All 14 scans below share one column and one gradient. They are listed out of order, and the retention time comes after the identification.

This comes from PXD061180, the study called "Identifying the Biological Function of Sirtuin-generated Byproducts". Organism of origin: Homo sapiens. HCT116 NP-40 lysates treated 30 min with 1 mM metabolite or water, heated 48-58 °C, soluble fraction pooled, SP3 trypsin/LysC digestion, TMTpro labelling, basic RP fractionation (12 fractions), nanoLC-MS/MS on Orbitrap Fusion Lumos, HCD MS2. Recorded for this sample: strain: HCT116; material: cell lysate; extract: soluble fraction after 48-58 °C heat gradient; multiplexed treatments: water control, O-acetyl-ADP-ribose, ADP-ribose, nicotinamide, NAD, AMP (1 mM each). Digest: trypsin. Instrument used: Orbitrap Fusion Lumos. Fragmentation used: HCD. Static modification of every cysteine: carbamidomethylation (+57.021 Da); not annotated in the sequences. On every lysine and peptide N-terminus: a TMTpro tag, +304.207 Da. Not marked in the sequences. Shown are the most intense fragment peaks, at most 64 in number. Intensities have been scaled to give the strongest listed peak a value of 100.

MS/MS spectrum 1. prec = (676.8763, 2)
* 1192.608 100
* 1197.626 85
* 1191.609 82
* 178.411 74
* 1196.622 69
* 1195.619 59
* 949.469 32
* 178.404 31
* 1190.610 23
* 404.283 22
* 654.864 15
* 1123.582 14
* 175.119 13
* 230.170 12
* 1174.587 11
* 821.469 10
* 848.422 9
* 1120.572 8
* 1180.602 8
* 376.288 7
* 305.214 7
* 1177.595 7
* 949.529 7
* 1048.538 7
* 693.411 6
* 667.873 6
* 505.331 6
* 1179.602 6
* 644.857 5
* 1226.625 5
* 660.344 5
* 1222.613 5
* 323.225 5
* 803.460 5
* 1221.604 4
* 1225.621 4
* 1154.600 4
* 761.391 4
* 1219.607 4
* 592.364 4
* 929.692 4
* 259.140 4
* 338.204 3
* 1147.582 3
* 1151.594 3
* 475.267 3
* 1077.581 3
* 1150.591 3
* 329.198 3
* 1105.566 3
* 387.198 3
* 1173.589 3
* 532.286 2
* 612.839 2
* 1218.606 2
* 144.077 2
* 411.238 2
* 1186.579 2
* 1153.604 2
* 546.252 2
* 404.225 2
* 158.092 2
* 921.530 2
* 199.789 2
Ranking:
1) VTSTQQQTR - 99%
Peak identities: y1-NH3+ 158.092; y1+ 175.119; y2-NH3+ 259.140; tag ion 305.214; a1+ 376.288; y3-NH3+ 387.198; y3+ 404.225; b1+ 404.283; b2+ 505.331; y4+ 532.286; b3+ 592.364; y5+ 660.344; prec-H2O++ 667.873; b4+ 693.411; y6+ 761.391; b5-H2O+ 803.460; b5+ 821.469; y7+ 848.422; a6+ 921.530; y8+ 949.469; b6+ 949.529; b7+ 1077.581
Eluted at 9.2 min

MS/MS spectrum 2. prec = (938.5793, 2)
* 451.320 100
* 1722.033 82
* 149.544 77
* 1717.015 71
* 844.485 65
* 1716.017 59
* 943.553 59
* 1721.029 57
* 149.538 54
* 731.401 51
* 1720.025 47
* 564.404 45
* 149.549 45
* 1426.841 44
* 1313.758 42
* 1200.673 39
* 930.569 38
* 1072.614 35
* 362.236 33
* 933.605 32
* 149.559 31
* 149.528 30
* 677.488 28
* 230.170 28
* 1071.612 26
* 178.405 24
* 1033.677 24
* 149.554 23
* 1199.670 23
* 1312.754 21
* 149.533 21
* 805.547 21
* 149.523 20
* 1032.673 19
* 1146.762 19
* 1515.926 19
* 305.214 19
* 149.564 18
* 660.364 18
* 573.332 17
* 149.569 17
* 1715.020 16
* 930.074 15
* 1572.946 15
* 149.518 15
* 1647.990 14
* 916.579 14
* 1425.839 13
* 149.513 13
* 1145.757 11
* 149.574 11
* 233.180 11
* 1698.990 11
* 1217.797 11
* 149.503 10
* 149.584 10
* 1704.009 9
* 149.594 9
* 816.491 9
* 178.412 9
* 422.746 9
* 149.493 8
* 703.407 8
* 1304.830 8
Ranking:
1) GPNSALVQQLIK - 99%
Peak identities: tag ion 305.214; b1+ 362.236; y1+ 451.320; y2+ 564.404; b3+ 573.332; b4+ 660.364; y3+ 677.488; a5+ 703.407; b5+ 731.401; y4+ 805.547; a6+ 816.491; b6+ 844.485; y5-NH3+ 916.579; prec-NH3++ 930.074; y5+ 933.605; b7+ 943.553; y6+ 1032.673; y6+ isotope 1033.677; b8+ 1071.612; b8+ isotope 1072.614; y7+ 1145.757; b9+ 1199.670; b10+ 1312.754; b11+ 1425.839
Eluted at 65.3 min

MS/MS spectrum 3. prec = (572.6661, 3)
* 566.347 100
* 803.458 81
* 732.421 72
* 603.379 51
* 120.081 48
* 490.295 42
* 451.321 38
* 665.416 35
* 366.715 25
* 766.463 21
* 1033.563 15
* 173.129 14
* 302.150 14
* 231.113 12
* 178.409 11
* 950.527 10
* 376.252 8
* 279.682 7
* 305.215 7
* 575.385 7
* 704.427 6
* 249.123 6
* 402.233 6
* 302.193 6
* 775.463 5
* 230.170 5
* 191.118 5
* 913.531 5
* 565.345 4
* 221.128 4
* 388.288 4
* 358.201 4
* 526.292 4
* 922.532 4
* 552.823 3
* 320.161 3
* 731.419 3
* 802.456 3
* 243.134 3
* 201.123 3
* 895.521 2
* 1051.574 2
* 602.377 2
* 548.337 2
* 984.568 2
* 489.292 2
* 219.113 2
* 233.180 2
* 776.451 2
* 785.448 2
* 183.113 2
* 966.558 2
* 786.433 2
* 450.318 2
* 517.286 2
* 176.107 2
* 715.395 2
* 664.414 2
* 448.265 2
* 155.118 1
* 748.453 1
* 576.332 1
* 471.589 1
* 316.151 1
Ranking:
1) ANLEAFTVDK - 99%
Peak identities: Imm-F 120.081; int TV-CO 173.129; int TV-H2O 183.113; int AF-CO 191.118; int TV 201.123; int AF 219.113; int FT-CO 221.128; int FT-H2O 231.113; int LE 243.134; int FT 249.123; int AFT-H2O 302.150; tag ion 305.215; int TVD 316.151; int AFT 320.161; b1+ 376.252; y5-H2O++ 448.265; y1+ 451.321; b2+ 490.295; y2-H2O+ 548.337; y2+ 566.347; a3+ 575.385; b3+ 603.379; y3+ 665.416; a4+ 704.427; b4-NH3+ 715.395; b4+ 732.421; y4-H2O+ 748.453; y4+ 766.463; a5+ 775.463; b5-H2O+ 785.448; b5-NH3+ 786.433; b5+ 803.458; y5-H2O+ 895.521; y5+ 913.531; a6+ 922.532; b6+ 950.527; y6-H2O+ 966.558; y6+ 984.568; b7-H2O+ 1033.563; b7+ 1051.574
Eluted at 52.4 min

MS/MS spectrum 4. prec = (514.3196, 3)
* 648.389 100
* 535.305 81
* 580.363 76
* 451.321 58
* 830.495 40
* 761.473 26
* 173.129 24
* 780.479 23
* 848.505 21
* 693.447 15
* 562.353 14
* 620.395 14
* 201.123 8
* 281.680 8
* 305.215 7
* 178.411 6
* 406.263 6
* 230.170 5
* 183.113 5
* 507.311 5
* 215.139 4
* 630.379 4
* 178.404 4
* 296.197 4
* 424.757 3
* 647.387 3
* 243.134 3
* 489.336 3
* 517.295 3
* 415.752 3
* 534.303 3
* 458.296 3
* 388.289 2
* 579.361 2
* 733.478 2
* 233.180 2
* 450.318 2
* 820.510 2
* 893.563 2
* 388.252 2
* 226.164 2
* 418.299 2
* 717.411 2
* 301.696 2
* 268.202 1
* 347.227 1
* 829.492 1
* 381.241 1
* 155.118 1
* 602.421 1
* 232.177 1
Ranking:
1) TEILSLEK - 99%
Peak identities: int LS-CO 173.129; int LS-H2O 183.113; int LS 201.123; int EI-CO 215.139; y1++ 226.164; int EI 243.134; y2-H2O++ 281.680; tag ion 305.215; y3++ 347.227; b1+ 406.263; y1+ 451.321; a2+ 507.311; b2-H2O+ 517.295; b2+ 535.305; y2-H2O+ 562.353; y2+ 580.363; a3+ 620.395; b3-H2O+ 630.379; b3+ 648.389; y3+ 693.447; a4+ 733.478; b4+ 761.473; y4+ 780.479; a5+ 820.510; b5-H2O+ 830.495; b5+ 848.505; y5+ 893.563
Eluted at 52.9 min

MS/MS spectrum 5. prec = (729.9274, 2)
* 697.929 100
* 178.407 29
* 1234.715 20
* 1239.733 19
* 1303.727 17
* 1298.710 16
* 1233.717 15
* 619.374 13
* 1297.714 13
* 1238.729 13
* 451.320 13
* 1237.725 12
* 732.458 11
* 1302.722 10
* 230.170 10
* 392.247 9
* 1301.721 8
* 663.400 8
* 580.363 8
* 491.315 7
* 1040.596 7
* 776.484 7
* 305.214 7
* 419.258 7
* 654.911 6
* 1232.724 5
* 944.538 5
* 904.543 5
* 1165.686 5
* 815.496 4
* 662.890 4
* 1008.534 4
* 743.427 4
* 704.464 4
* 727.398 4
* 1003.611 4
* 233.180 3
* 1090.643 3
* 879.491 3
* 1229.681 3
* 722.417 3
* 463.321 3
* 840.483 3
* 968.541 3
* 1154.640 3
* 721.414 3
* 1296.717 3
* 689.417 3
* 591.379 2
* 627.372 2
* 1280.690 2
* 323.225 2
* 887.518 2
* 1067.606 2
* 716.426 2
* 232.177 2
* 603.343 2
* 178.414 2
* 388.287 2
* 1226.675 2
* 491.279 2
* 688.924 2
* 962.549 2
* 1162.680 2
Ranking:
1) SVQLM(ox)EK - 99%
Peak identities: tag ion 305.214; b1+ 392.247; y1+ 451.320; a2+ 463.321; b2+ 491.315; y2+ 580.363; a3+ 591.379; b3+ 619.374; y3-CH4SO+ 663.400; prec-CH4SO++ 697.929; a4+ 704.464; prec-NH3++ 721.414; y3+ 727.398; b4+ 732.458; y4-CH4SO+ 776.484; b5-CH4SO+ 815.496; y4+ 840.483; b5+ 879.491; y5-CH4SO+ 904.543; b6-CH4SO+ 944.538; y5+ 968.541; y6-CH4SO+ 1003.611; b6+ 1008.534; y6+ 1067.606
Eluted at 16.4 min

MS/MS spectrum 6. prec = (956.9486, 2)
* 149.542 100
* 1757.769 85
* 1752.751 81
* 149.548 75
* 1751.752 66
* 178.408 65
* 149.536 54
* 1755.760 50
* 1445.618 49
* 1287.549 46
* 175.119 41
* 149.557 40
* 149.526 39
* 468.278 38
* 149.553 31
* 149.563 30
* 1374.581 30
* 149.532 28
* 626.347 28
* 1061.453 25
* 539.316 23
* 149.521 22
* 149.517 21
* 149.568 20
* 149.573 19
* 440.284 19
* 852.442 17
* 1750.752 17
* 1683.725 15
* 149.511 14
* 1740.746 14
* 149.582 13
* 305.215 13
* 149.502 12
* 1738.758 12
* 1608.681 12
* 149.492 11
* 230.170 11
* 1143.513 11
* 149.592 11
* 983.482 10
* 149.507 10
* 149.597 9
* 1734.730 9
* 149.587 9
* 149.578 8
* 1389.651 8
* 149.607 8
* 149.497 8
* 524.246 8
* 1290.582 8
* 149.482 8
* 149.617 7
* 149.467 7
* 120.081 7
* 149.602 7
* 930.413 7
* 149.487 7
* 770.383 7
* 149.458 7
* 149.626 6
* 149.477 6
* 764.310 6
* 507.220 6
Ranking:
1) YASPEMCFVFSDR - 99%
Peak identities: Imm-F 120.081; y1+ 175.119; tag ion 305.215; a1+ 440.284; b1+ 468.278; y4-NH3+ 507.220; y4+ 524.246; b2+ 539.316; b3+ 626.347; int PEMCFV 764.310; y6+ 770.383; b5+ 852.442; y7+ 930.413; b6+ 983.482; y8+ 1061.453; b7+ 1143.513; y10+ 1287.549; b8+ 1290.582; y11+ 1374.581; b9+ 1389.651; y12+ 1445.618
Eluted at 63.5 min

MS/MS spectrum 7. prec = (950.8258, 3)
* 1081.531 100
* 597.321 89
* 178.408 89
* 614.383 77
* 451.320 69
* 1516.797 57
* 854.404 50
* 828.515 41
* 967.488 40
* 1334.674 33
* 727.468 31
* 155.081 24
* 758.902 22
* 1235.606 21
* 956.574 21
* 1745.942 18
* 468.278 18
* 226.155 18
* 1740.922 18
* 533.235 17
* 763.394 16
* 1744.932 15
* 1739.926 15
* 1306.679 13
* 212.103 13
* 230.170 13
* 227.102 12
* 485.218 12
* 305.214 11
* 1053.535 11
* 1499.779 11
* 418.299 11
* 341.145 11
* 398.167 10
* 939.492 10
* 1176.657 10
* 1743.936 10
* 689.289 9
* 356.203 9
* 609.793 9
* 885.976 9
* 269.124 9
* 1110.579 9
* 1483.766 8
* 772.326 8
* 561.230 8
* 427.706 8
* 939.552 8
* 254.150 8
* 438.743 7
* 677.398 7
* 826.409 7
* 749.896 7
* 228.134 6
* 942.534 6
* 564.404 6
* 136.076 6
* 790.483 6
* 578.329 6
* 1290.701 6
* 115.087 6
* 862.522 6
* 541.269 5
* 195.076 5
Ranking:
1) YEPCLNPGVPENGYQTLYK - 99%
Peak identities: Imm-Y 136.076; int PG 155.081; int NP 212.103; int EP 227.102; int LN 228.134; int PGV 254.150; int NPG 269.124; tag ion 305.214; int PEN 341.145; int PENG 398.167; y1+ 451.320; b1+ 468.278; int PCLN 485.218; int PENGY 561.230; b2+ 597.321; y2+ 614.383; int PENGYQ 689.289; y3+ 727.468; y10-H2O++ 749.896; y10++ 758.902; a4+ 826.409; y4+ 828.515; b4+ 854.404; a5+ 939.492; y5-NH3+ 939.552; y5+ 956.574; b5+ 967.488; a6+ 1053.535; b6+ 1081.531; y7+ 1176.657; b8+ 1235.606; y8+ 1290.701; a9+ 1306.679; b9+ 1334.674; y10-NH3+ 1499.779; y10+ 1516.797
Eluted at 61.5 min

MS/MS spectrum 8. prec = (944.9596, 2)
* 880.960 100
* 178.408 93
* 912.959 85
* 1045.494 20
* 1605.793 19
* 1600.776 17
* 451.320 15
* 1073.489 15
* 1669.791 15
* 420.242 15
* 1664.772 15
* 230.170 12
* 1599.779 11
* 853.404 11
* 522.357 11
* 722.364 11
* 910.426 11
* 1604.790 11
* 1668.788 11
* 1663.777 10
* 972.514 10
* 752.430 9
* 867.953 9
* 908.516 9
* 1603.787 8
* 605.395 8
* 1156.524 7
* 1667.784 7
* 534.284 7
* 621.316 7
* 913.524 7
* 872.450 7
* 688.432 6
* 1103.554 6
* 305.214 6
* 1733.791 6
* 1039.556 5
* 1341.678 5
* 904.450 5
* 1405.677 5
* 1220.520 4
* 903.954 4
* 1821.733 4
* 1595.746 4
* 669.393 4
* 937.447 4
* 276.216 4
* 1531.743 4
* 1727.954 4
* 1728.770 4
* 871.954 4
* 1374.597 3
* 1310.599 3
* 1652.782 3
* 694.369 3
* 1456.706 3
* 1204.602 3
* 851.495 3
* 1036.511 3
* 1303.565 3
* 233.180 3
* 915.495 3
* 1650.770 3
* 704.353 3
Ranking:
1) DNSTMGYM(ox)M(ox)AK - 99%
Peak identities: tag ion 305.214; b1+ 420.242; y1+ 451.320; y2+ 522.357; b2+ 534.284; y3-CH4SO+ 605.395; b3+ 621.316; y3+ 669.393; a4+ 694.369; b4-H2O+ 704.353; b4+ 722.364; y4-CH4SO+ 752.430; b5+ 853.404; b6+ 910.426; prec-CH4SO++ 912.959; y5-CH4SO+ 915.495; y6-CH4SO+ 972.514; y6+ 1036.511; a7+ 1045.494; b7+ 1073.489; y7-CH4SO+ 1103.554; b8-CH4SO+ 1156.524; y8-CH4SO+ 1204.602; b8+ 1220.520; b9-CH4SO+ 1303.565; b10-CH4SO+ 1374.597; y10-CH4SO+ 1405.677
Eluted at 12.0 min

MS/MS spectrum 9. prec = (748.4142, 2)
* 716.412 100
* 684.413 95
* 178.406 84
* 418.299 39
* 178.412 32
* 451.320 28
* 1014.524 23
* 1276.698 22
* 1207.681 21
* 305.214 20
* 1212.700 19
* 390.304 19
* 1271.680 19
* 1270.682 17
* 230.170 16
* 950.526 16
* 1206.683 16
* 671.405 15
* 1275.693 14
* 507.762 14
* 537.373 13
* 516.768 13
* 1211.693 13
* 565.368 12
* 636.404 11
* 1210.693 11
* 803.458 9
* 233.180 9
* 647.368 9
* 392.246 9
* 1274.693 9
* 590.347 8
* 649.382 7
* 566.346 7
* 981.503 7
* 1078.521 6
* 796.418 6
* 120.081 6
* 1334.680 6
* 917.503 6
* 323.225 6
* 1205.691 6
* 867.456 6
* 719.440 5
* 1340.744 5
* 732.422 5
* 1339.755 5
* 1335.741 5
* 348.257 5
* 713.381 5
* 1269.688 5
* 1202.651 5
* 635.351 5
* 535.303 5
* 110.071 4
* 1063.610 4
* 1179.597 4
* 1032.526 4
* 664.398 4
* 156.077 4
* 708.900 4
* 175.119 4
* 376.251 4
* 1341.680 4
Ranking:
1) IFAM(ox)M(ox)DK - 99%
Peak identities: Imm-F 120.081; tag ion 305.214; a1+ 390.304; b1+ 418.299; y1+ 451.320; a2+ 537.373; b2+ 565.368; y2+ 566.346; b3+ 636.404; y3-CH4SO+ 649.382; y3+ 713.381; prec-CH4SO++ 716.412; b4-CH4SO+ 719.440; y4-CH4SO+ 796.418; y5-CH4SO+ 867.456; b6-CH4SO+ 981.503; y6-CH4SO+ 1014.524; y6+ 1078.521
Eluted at 31.6 min

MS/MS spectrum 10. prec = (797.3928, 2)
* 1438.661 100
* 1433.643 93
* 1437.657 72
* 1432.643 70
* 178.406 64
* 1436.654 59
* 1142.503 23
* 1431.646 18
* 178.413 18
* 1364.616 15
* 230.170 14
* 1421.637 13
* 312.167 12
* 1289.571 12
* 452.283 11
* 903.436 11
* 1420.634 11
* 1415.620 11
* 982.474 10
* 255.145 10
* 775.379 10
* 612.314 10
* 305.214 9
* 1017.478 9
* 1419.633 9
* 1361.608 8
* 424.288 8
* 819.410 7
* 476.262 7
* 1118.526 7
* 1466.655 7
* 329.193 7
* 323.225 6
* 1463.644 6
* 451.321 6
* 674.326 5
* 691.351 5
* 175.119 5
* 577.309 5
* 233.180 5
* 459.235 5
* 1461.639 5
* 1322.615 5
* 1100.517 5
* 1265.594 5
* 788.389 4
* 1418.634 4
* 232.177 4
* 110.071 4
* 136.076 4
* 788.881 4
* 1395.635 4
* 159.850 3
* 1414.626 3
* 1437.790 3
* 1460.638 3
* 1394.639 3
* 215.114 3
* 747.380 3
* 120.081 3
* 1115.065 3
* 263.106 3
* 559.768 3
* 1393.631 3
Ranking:
1) FCYQNTFGPR - 99%
Peak identities: Imm-F 120.081; Imm-Y 136.076; y1+ 175.119; y2-NH3+ 255.145; tag ion 305.214; y3-NH3+ 312.167; y3+ 329.193; a1+ 424.288; b1+ 452.283; y4-NH3+ 459.235; y4+ 476.262; y5+ 577.309; b2+ 612.314; y6-NH3+ 674.326; y6+ 691.351; a3+ 747.380; b3+ 775.379; prec-H2O++ 788.389; prec-NH3++ 788.881; y7+ 819.410; b4+ 903.436; y8+ 982.474; b5+ 1017.478; b6-H2O+ 1100.517; b6+ 1118.526; y9+ 1142.503; b7+ 1265.594; b8+ 1322.615
Eluted at 34.9 min

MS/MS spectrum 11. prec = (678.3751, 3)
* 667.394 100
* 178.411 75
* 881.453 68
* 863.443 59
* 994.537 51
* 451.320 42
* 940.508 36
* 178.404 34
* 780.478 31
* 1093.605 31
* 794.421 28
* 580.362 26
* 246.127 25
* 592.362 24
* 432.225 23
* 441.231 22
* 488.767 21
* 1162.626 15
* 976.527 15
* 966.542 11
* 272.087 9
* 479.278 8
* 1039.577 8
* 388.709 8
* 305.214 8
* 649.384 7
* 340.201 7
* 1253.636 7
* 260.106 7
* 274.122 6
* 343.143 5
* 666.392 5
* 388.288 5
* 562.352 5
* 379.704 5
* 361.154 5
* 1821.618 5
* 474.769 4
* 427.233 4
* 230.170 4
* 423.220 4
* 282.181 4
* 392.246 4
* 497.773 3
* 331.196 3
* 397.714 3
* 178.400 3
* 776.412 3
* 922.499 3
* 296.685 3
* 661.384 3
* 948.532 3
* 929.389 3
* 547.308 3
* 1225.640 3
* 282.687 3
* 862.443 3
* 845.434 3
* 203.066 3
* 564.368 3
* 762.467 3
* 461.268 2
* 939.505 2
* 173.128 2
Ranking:
1) SSLSDSLVCISEK - 99%
Peak identities: int SD 203.066; int CI-CO 246.127; int VC 260.106; int CI 274.122; tag ion 305.214; int CIS-H2O 343.143; int CIS 361.154; b1+ 392.246; y1+ 451.320; b2-H2O+ 461.268; b2+ 479.278; y2-H2O+ 562.352; a3+ 564.368; y2+ 580.362; b3+ 592.362; y3-H2O+ 649.384; b4-H2O+ 661.384; y3+ 667.394; y4-H2O+ 762.467; b5-H2O+ 776.412; y4+ 780.478; b5+ 794.421; b6-H2O+ 863.443; b6+ 881.453; y5-H2O+ 922.499; y5+ 940.508; a7+ 966.542; b7-H2O+ 976.527; b7+ 994.537; y6+ 1039.577; b8+ 1093.605; a9+ 1225.640; b9+ 1253.636
Eluted at 57.7 min

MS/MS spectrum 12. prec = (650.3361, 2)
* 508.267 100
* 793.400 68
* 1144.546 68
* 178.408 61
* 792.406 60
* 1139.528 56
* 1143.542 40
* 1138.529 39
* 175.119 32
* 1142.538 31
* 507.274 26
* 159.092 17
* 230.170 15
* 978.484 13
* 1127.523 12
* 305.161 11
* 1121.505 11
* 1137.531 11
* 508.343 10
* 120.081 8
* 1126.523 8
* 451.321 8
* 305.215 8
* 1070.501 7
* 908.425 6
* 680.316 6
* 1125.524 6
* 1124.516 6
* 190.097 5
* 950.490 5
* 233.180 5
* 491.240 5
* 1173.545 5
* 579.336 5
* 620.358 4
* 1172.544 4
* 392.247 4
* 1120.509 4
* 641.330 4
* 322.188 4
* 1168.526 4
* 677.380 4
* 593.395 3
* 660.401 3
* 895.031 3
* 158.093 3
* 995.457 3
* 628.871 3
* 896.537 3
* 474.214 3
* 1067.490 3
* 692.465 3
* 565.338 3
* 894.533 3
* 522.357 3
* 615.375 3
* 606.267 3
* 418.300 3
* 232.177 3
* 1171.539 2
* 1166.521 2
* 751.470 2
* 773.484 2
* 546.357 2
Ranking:
1) SDIGDWFR - 99%
Peak identities: Imm-F 120.081; y1-NH3+ 158.093; Imm-W 159.092; y1+ 175.119; y2-NH3+ 305.161; tag ion 305.215; y2+ 322.188; b1+ 392.247; y3-NH3+ 491.240; b2+ 507.274; y3+ 508.267; y4-NH3+ 606.267; b3+ 620.358; prec-H2O++ 641.330; b4+ 677.380; y5+ 680.316; b5+ 792.406; y6+ 793.400; y7+ 908.425; a6+ 950.490; b6+ 978.484
Eluted at 53.3 min

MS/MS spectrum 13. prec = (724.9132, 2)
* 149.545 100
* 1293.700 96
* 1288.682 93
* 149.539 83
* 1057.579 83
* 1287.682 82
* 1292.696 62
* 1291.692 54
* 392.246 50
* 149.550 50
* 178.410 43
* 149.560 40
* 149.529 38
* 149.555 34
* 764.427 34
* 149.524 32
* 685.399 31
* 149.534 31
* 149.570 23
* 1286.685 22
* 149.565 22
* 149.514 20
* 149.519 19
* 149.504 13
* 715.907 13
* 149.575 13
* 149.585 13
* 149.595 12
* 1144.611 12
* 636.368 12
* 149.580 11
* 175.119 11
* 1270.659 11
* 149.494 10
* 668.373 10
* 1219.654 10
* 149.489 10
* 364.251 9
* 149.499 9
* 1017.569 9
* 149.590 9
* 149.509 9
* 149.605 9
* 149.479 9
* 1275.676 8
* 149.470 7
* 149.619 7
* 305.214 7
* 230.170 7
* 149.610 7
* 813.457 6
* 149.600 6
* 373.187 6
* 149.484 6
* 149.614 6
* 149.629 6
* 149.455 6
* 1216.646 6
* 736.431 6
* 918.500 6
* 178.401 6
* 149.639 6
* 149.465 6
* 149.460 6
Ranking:
1) SPFQPGVLGSR - 99%
Peak identities: y1+ 175.119; tag ion 305.214; a1+ 364.251; b1+ 392.246; b3+ 636.368; y7-NH3+ 668.373; y7+ 685.399; prec-H2O++ 715.907; a4+ 736.431; b4+ 764.427; y8+ 813.457; b6+ 918.500; b7+ 1017.569; y10+ 1057.579
Eluted at 38.6 min

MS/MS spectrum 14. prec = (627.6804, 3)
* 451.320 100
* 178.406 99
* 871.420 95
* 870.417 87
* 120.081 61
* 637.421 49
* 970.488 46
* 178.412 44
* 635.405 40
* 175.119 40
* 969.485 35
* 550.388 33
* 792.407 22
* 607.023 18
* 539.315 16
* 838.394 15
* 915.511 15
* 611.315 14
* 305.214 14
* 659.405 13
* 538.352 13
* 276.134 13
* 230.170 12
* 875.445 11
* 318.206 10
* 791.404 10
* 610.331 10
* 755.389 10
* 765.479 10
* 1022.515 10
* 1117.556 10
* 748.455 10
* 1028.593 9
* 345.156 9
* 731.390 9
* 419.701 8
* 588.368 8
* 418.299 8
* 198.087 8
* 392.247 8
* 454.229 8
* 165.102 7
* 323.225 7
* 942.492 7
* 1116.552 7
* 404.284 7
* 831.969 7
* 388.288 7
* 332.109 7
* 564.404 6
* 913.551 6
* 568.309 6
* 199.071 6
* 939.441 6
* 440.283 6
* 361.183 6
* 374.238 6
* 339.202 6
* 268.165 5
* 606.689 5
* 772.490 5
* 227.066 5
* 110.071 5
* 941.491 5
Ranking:
1) SFSEDVFQSVK - 99%
Peak identities: Imm-F 120.081; tag ion 305.214; int SED 332.109; y4-H2O++ 374.238; b1+ 392.247; y1+ 451.320; b2+ 539.315; y2+ 550.388; y3+ 637.421; y4-NH3+ 748.455; b4+ 755.389; y4+ 765.479; b5+ 870.417; b5+ isotope 871.420; a6+ 941.491; b6+ 969.485; b7+ 1116.552; b7+ isotope 1117.556
Eluted at 60.6 min